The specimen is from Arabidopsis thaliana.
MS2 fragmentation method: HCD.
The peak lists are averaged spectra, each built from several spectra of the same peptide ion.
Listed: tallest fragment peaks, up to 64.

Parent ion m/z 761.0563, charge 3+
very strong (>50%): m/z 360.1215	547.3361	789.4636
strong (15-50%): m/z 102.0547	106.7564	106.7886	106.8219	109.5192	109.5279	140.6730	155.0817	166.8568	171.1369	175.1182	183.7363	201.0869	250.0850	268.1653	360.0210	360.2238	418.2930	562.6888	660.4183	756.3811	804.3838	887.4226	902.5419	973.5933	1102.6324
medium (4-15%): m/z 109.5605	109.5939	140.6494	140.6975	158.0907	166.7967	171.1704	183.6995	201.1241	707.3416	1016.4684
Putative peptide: (itraq8)-LELELAEVEM(ox)PGLMAC(cam)R [99%]
Modifications: an iTRAQ 8-plex tag on the N-terminus, oxidation on M10 and carbamidomethylation on C16 | Formula: C90[13C]7H165N24[15N]O31S3 | Order not fixed by the main ion series: V8-M10, G12-C16
Peak annotations:
* 102.0547 = imm E
* 155.0817 = int(PG)
* 158.0907 = y1-17
* 175.1182 = y1
* 201.0869 = int(AE)
* 268.1653 = int(PGL)
* 418.2930 = b1
* 547.3361 = b2
* 660.4183 = b3
* 707.3416 = y6
* 789.4636 = b4
* 804.3838 = y7
* 887.4226 = y8-64
* 902.5419 = b5
* 973.5933 = b6
* 1016.4684 = y9-64
* 1102.6324 = b7